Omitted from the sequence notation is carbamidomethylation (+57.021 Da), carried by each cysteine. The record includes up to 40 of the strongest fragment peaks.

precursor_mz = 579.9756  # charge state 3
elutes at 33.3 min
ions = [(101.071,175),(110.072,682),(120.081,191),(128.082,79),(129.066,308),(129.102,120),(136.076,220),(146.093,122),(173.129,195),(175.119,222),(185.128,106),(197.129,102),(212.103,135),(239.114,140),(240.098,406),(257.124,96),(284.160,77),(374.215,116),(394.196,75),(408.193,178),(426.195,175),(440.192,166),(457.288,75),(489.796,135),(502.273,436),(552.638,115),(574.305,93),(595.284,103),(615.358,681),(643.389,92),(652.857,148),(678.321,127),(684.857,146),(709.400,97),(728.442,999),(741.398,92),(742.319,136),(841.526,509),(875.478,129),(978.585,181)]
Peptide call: QQINEM[Oxidation]HLLIQQAR
Assignment confidence: very high
Lower-ranked matches: none
PTMs: oxidation on M6; Calculated mass: 1736.8992 Da; Precursor mass error: +3.3 ppm; Intensity explained: 68%; Backbone bonds with an ion: 9 of 13
Peak identities: y1 175.119 | y3 374.215 | y4 502.273 | y5 615.358 | y6 728.442 | y7 841.526 | y8 978.585 | y8++ 489.796 | y11++ 684.857 | y12++ 741.398 | b2 257.124 | y11-CH4SO++ 652.857 | y12-CH4SO++ 709.400 | b2-H2O 239.114 | b2-NH3 240.098 | b5-H2O 595.284 | b6-H2O 742.319 | b7-H2O++ 440.192 | a1 101.071 | Imm-H 110.072

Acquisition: Sampled organism(s): Homo sapiens. The sample: strain: HEK293; material: cells; method: SILAC labelling; fraction: 14. Proteolytic enzyme: trypsin. The method of fragmentation was HCD.